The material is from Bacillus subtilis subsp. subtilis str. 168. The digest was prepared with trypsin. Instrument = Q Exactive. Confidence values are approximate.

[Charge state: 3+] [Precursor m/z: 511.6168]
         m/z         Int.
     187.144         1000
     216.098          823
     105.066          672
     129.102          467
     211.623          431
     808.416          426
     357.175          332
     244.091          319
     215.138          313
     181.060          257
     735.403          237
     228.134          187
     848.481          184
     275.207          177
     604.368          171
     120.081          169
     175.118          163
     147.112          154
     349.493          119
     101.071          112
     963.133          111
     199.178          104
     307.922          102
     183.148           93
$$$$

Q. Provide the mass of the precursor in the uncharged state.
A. (m/z − 1.00728) × 3 = 1531.829 Da.

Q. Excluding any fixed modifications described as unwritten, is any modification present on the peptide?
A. No.

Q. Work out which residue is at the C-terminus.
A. K (lysine).

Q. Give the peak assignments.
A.
y1 +K 147.112
y2 +K 275.207
y5 +DTI 604.368
y6 +M 735.403
y7 +L 848.481
b2 +SQ 216.098
y1-H2O 129.102
internal-INE 357.175
Q immonium 101.071

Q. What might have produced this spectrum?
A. SQINELLMDTIKK
Match confidence: 99%
Runners-up: none in contention

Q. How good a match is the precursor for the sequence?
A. The calculated value is m/z 511.6166, and the resulting error is +0.4 ppm.

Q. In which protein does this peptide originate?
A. Putative efflux system protein YvrP (yvrP, O35007), residues 229 to 241.

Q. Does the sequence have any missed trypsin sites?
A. Yes, 1: after K12.

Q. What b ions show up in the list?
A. b2.